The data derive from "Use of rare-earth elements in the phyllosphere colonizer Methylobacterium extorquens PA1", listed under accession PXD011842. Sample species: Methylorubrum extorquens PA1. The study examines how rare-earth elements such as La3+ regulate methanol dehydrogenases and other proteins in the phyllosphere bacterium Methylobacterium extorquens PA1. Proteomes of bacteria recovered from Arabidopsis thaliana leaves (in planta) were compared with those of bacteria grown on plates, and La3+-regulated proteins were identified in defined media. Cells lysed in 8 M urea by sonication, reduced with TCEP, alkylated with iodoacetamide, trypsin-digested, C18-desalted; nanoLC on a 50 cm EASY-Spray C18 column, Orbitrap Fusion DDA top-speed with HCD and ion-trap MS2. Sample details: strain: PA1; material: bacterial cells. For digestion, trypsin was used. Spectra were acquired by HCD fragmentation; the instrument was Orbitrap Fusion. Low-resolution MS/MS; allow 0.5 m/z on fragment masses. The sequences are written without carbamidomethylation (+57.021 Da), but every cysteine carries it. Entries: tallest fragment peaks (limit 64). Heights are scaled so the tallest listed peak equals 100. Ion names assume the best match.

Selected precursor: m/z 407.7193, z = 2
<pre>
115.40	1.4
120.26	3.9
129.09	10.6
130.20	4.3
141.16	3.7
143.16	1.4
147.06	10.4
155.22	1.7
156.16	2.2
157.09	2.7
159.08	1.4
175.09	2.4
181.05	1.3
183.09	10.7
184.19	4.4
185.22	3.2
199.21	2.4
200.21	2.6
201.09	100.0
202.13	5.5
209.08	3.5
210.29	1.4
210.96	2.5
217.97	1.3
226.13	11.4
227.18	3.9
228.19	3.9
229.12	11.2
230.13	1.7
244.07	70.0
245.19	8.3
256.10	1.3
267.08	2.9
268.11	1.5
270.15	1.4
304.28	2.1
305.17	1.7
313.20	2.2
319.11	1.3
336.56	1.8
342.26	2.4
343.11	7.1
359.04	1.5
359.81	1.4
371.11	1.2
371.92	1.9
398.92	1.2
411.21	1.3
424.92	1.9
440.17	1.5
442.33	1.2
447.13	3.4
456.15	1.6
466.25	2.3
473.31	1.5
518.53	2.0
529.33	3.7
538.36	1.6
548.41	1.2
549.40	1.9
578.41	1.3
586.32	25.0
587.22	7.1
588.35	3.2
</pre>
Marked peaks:
147.06 → y1 +K
244.07 → y2 +P
529.33 → y5 +GLD
586.32 → y6 +G
229.12 → b2 +DL
343.11 → b4 +GG
129.09 → y1-H2O
226.13 → y2-H2O
201.09 → a2
587.22 → y6 M+1
ID: DLGGLDPK - 0.99
Elemental formula: C35H59N9O13 | Calculated monoisotopic mass: 813.4232 Da | Error: +1.0 ppm | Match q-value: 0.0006 | Source protein: Fumarate hydratase class II (fumC, A0A2N9AQV0) | Stretches of unproven order: D1-L2, L5-D6